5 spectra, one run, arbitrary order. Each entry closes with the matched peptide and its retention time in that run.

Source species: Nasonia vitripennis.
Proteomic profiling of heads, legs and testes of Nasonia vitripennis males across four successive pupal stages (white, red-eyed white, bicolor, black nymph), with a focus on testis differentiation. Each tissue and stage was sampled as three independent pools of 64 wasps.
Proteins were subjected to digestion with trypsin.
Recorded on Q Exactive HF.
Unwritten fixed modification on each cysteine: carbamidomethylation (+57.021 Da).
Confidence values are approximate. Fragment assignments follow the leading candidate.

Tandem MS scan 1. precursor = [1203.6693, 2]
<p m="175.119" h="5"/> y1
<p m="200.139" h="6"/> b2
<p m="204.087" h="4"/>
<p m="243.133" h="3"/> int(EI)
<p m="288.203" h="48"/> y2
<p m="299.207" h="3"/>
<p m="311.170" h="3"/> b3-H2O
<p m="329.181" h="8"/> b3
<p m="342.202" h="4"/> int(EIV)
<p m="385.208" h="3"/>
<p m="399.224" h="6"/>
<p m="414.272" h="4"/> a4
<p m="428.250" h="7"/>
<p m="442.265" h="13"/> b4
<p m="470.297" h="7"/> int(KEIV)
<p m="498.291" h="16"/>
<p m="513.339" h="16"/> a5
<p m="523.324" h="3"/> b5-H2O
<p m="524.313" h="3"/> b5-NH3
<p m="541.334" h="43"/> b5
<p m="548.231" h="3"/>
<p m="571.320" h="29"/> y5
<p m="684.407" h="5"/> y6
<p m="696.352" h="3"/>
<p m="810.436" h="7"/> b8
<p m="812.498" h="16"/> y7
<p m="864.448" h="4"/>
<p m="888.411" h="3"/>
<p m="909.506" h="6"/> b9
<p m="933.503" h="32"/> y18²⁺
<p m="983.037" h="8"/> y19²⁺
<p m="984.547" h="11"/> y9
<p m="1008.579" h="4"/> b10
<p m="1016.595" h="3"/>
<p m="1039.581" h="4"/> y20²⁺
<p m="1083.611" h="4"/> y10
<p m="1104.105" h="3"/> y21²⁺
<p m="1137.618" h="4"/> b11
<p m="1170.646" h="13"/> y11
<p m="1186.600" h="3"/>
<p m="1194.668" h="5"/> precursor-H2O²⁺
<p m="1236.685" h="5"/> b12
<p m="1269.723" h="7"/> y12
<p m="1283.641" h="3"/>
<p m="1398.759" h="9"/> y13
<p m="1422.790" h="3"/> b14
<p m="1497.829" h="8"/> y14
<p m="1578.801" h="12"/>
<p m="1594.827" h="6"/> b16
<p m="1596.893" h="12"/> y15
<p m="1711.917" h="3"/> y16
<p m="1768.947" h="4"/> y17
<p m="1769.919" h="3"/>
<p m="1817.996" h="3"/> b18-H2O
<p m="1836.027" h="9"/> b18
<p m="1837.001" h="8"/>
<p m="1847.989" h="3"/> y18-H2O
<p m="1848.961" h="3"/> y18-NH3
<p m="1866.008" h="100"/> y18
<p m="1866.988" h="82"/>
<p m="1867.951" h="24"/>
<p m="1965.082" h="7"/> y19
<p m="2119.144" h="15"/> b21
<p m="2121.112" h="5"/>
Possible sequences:
- AKEIVPGDVVEVSVGDKIPADIR - firm, 99%
RT (min): 65.7

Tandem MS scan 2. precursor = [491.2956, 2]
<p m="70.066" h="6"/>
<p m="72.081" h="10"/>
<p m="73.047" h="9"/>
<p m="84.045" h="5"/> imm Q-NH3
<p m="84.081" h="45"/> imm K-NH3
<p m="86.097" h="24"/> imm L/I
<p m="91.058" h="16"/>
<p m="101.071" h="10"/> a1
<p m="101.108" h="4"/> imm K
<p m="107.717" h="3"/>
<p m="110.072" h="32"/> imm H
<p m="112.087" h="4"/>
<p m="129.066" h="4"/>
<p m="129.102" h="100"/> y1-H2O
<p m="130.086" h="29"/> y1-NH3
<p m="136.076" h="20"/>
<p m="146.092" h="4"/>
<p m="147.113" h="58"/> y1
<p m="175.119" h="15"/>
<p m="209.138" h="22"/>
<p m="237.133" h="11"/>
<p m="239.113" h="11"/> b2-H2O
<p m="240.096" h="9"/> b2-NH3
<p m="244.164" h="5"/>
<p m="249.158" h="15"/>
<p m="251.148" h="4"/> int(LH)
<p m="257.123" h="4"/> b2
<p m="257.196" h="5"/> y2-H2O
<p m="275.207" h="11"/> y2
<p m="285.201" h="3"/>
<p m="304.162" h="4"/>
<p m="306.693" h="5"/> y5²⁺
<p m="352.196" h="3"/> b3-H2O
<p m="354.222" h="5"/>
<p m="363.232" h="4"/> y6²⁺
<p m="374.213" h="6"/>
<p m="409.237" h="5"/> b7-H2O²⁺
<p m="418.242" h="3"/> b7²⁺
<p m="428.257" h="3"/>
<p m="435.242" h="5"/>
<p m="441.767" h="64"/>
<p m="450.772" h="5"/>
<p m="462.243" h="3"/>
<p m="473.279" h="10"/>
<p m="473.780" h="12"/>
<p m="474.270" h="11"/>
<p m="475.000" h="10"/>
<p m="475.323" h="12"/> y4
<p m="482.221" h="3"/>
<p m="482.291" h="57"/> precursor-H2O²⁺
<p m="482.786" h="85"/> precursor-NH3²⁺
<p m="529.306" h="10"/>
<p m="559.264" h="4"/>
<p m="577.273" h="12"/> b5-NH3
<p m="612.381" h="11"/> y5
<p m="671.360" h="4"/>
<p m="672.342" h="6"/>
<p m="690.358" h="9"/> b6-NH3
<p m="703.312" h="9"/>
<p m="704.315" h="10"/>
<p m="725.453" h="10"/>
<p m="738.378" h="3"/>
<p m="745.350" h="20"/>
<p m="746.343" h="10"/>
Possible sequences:
- QQLHSLKK - firm, 98%
RT (min): 8.0

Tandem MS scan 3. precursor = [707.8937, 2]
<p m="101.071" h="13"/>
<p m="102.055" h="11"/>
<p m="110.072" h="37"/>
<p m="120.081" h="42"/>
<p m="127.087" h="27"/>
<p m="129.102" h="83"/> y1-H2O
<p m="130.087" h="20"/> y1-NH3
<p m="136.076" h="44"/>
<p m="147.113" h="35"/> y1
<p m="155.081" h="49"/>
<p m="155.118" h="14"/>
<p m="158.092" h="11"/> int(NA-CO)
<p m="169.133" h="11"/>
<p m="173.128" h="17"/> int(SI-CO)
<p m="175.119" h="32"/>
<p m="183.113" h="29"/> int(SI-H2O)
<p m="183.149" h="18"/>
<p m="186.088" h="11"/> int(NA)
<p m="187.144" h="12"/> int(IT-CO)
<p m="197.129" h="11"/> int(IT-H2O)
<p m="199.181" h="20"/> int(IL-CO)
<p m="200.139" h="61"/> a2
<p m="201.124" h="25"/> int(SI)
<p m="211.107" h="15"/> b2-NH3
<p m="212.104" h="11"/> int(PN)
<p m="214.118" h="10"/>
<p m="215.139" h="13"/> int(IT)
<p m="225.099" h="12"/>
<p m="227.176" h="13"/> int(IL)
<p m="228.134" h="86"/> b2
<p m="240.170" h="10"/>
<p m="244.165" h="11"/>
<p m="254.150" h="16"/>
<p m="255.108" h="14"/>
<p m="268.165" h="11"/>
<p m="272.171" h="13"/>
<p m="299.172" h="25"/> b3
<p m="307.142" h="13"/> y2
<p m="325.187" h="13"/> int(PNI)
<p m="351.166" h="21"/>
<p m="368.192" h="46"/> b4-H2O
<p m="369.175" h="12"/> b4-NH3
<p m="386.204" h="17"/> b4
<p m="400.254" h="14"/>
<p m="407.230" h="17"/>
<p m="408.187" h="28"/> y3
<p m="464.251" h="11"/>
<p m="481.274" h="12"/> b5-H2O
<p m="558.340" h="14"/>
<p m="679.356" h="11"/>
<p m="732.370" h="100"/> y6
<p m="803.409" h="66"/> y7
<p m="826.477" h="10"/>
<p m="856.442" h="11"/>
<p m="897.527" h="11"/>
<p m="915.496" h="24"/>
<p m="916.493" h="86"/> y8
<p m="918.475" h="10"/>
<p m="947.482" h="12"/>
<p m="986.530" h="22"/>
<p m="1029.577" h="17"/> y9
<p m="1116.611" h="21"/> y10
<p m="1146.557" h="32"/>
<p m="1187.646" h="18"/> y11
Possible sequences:
- LNASILAPNITCK - good, 90%
Likely interfering peptide: GPICADEIGVNLR (2+), giving b2 155.081, y1 175.119, b3 268.165, y5 558.340, y8 915.496, y9 986.530, y10 1146.557
RT (min): 61.4

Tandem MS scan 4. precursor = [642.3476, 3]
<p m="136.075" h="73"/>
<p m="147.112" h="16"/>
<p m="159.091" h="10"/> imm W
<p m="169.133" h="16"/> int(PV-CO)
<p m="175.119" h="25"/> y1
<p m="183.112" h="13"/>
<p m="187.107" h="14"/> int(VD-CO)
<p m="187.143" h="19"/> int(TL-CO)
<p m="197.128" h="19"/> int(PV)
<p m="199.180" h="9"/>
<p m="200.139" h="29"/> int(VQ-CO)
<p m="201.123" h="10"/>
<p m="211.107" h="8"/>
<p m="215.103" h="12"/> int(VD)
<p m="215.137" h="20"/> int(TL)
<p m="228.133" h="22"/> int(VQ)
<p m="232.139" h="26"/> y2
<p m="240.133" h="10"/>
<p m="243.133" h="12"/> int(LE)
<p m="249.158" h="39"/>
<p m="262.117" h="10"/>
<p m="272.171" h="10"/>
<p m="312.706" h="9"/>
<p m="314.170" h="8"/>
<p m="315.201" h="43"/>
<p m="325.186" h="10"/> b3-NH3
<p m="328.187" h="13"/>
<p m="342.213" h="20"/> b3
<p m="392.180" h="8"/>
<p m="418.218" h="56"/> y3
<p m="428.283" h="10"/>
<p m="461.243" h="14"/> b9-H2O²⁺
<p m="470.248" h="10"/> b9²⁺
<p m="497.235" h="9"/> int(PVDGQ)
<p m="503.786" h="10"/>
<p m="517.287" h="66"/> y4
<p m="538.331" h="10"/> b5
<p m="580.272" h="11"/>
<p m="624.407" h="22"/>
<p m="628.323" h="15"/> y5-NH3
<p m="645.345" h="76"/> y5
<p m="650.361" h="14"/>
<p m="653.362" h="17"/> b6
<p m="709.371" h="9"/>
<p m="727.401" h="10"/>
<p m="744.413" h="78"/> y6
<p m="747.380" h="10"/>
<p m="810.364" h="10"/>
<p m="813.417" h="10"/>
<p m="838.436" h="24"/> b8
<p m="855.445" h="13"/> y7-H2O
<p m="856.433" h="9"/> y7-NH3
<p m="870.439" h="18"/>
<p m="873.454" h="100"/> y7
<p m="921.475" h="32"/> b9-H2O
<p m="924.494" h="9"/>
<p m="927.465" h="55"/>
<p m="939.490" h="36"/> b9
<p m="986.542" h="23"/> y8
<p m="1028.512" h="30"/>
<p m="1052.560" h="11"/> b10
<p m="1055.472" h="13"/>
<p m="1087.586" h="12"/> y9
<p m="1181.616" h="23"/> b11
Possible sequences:
- KVNPVDGQTLEVQVWGR - firm, 99%
RT (min): 60.5

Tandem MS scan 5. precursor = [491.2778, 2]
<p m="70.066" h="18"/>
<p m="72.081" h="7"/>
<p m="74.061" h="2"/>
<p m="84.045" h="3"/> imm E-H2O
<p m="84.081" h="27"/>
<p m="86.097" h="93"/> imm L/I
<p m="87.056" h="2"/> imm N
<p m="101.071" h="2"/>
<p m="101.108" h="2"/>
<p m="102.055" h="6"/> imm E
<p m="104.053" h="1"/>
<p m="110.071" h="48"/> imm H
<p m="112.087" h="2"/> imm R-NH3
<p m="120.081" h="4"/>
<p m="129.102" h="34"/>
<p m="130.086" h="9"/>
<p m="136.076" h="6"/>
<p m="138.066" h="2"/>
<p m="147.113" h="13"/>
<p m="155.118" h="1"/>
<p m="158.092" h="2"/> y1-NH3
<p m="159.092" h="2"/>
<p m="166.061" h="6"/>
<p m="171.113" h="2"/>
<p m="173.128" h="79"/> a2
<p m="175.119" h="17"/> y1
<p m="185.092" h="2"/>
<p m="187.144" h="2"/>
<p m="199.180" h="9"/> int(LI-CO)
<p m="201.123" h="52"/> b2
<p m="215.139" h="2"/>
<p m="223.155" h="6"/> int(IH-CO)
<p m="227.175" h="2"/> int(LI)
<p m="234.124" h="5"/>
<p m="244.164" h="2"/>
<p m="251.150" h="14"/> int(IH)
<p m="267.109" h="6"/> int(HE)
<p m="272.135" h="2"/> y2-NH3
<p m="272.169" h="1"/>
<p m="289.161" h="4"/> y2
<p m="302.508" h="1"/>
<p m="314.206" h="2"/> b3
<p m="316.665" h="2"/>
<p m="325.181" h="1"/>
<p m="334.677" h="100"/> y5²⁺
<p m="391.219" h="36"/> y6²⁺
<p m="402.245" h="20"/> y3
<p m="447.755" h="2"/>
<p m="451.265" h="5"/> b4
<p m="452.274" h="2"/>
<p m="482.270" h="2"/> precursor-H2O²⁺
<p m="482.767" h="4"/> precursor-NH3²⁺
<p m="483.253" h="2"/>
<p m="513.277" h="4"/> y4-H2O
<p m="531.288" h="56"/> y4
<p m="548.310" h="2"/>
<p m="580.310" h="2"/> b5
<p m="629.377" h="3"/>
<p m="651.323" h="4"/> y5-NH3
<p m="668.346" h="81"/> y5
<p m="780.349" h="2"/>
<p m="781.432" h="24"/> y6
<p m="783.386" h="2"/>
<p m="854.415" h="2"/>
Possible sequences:
- SLIHELNR - firm, 99%
RT (min): 29.4